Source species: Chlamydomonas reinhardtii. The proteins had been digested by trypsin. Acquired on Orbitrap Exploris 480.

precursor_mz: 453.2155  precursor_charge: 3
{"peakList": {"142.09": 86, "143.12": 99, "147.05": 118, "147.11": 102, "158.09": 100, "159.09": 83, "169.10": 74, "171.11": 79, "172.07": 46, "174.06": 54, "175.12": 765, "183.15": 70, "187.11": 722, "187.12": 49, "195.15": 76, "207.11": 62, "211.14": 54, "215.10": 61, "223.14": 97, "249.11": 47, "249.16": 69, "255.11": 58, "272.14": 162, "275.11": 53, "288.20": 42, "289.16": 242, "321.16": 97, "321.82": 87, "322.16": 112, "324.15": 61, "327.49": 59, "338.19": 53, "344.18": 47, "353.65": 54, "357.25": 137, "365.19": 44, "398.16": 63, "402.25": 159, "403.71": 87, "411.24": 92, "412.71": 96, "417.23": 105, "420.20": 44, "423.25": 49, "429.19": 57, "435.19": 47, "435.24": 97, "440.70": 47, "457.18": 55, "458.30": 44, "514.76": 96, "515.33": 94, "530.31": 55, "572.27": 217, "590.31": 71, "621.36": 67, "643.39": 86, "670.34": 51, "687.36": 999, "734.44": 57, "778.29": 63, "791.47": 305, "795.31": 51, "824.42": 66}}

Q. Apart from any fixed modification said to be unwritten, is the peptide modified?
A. No, none.

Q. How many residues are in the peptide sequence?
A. The peptide has 12 residues.

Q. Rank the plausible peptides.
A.
1. DVDGFHPLNMGR (99%)

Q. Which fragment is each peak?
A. y1-NH3+ = 158.09, y1+ = 175.12, internal PL-CO = 183.15, a2+ = 187.11, internal PL = 211.14, b2+ = 215.10, y6++ = 344.18, y7++ = 412.71, internal DGFH = 457.18, y9++ = 514.76, y10++ = 572.27, y5+ = 590.31, y6-NH3+ = 670.34, y6+ = 687.36, y7+ = 824.42

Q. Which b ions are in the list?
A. b2.

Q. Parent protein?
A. methenyltetrahydrofolate cyclohydrolase (CHLRE_03g162650v5, A0A2K3DWI3), residues 175 to 186.